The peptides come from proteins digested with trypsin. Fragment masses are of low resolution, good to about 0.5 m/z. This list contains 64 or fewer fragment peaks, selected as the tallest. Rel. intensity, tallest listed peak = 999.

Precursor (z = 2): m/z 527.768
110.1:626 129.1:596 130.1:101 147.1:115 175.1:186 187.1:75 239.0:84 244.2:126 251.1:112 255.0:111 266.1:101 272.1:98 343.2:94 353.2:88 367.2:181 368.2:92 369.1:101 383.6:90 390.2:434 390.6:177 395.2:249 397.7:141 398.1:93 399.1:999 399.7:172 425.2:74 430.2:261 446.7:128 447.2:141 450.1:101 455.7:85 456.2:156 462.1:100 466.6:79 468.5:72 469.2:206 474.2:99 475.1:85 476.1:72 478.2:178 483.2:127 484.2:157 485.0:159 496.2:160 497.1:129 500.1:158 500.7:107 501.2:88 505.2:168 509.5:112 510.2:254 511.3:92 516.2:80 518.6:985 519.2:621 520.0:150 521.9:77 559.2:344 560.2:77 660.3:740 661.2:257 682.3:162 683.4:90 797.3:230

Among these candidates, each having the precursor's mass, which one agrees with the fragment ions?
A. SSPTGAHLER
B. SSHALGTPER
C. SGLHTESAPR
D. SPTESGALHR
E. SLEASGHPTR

C
Match counts for b and y ions: 6 for A, 5 for B, 12 for C, 5 for D and 5 for E.

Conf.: almost certain, 99%
Ions assigned: 175.1 [y1] | 272.1 [y2] | 343.2 [y3] | 430.2 [y4] | 559.2 [y5] | 660.3 [y6] | 797.3 [y7] | 399.1 [y7 2+] | 455.7 [y8 2+] | 484.2 [y9 2+] | 395.2 [b4] | 496.2 [b5] | 390.2 [y7-H2O 2+] | 478.2 [b5-H2O] | 367.2 [a4] | 518.6 [precursor-H2O 2+] | 110.1 [imm H] | 560.2 [y5 iso1] | 661.2 [y6 iso1]